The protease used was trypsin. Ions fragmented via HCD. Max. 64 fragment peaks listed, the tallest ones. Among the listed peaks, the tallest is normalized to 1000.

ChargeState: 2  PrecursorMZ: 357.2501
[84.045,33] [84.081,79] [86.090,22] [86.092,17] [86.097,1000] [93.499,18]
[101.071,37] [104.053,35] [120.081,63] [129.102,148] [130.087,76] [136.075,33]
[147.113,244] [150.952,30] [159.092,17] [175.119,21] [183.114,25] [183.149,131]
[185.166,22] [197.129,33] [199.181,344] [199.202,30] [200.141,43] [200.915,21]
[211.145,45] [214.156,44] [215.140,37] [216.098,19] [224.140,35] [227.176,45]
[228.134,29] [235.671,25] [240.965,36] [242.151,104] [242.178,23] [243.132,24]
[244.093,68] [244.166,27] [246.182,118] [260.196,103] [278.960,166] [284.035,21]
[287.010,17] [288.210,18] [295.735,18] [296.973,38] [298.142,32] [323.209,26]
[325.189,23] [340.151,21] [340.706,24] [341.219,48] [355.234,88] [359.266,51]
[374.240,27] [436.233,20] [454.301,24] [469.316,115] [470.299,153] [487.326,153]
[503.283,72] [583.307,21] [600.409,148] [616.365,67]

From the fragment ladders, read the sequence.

The precursor at m/z 357.2501, charge 2+, has a neutral mass of 712.486 Da.

Starting from water plus a proton (19.018), the y series reads from the C-terminus:
y1 147.113: +128.095 = K
y2 260.196: +113.083 = L/I
y3 359.266: +99.070 = V
y? 487.326: +128.060 = perhaps Q, or A + G (order unknown)
y? 600.409: +113.083 = L/I
Last y -> MH+ (whole peptide): 113.08 = L/I

The b ions, taken from the N-terminus, build up from a proton (1.007):
b2 227.176: +226.169 = a gap consistent with L/I + L/I
b? 355.234: +128.058 = perhaps Q, or A + G (order unknown)
b? 454.301: +99.067 = V
Difference between MH+ less water and the last b ion: 241.18 = perhaps K + L/I (order unknown)

Result: LL(128.058 Da)VLK, incomplete where a mass is shown. L = Leu or Ile.

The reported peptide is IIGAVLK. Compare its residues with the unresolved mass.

- GA: calculated 128.059, observed 128.058
Whole peptide: calculated 712.485 Da, measured 712.486.

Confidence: 0.98
Fragment matches: 84.081 (imm(K-NH3)) | 86.097 (imm(L/I)) | 129.102 (y1-H2O) | 130.087 (y1-NH3) | 147.113 (y1) | 199.181 (a2) | 227.176 (b2) | 228.134 (internal GAV) | 242.151 (internal IGA) | 244.166 (y5²⁺) | 260.196 (y2) | 341.219 (internal IGAV) | 355.234 (b4) | 359.266 (y3) | 454.301 (b5) | 470.299 (y5-NH3) | 487.326 (y5) | 600.409 (y6)